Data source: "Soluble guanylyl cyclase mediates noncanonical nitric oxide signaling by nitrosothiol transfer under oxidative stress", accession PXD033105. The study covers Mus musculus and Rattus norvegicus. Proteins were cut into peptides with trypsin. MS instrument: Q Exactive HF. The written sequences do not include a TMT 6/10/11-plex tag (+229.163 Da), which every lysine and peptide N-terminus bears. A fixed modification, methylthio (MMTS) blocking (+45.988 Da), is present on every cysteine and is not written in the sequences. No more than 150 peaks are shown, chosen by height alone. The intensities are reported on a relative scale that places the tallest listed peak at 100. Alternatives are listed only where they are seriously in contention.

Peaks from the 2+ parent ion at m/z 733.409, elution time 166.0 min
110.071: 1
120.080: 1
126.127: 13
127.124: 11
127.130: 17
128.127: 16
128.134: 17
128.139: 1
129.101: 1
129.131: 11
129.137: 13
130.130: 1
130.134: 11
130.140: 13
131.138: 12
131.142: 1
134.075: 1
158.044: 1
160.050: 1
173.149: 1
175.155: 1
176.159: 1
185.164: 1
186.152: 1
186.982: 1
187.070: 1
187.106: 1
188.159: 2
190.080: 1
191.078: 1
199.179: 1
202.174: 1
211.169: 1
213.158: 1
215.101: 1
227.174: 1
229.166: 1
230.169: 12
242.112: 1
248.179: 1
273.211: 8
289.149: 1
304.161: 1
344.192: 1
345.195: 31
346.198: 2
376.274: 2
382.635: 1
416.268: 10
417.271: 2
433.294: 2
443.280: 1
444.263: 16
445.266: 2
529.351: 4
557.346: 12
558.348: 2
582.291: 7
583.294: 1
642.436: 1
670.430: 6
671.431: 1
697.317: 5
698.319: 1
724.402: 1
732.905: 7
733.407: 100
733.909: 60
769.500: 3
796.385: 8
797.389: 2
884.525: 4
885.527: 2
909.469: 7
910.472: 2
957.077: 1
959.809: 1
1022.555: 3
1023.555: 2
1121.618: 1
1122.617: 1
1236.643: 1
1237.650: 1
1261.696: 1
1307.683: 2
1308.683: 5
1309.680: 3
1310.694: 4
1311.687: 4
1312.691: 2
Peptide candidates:
1. DVIIVDCGK [99%]
Molecular formula: C58[13C]8H114N12[15N]2O18S2
Calculated mass: 1464.8086 Da
Intensity explained: 90%
Bonds covered: 8 of 8
From protein: Peptidyl-prolyl cis-trans isomerase B (Ppib, P24368)
Location: 196-204
Neutral mass: 1464.803 Da
Order not fixed by the main ion series: none
Labelled peaks: 126.13 -> reporter ion; 127.12 -> reporter ion; 127.13 -> reporter ion; 128.13 -> reporter ion; 128.13 -> reporter ion; 128.14 -> reporter ion; 129.13 -> reporter ion; 129.14 -> reporter ion; 130.13 -> reporter ion; 130.13 -> reporter ion; 130.14 -> reporter ion; 131.14 -> reporter ion; 131.14 -> reporter ion; 185.16 -> internal VI-28; 187.11 -> internal VD-28; 199.18 -> internal II-28; 213.16 -> internal VI; 215.10 -> internal VD; 227.17 -> internal II; 230.17 -> tag ion; 345.20 -> b(1); 346.20 -> b(1) isotope; 376.27 -> y(1); 416.27 -> a(2); 417.27 -> a(2) isotope; 433.29 -> y(2); 444.26 -> b(2); 445.27 -> b(2) isotope; 529.35 -> a(3); 557.35 -> b(3); 558.35 -> b(3) isotope; 582.29 -> y(3); 583.29 -> y(3) isotope; 642.44 -> a(4); 670.43 -> b(4); 671.43 -> b(4) isotope; 697.32 -> y(4); 698.32 -> y(4) isotope; 724.40 -> precursor-18(2+); 733.41 -> precursor(2+); 733.91 -> precursor(2+) isotope; 769.50 -> b(5); 796.39 -> y(5); 797.39 -> y(5) isotope; 884.53 -> b(6); 885.53 -> b(6) isotope; 909.47 -> y(6); 910.47 -> y(6) isotope; 1022.56 -> y(7); 1023.56 -> y(7) isotope; 1121.62 -> y(8); 1122.62 -> y(8) isotope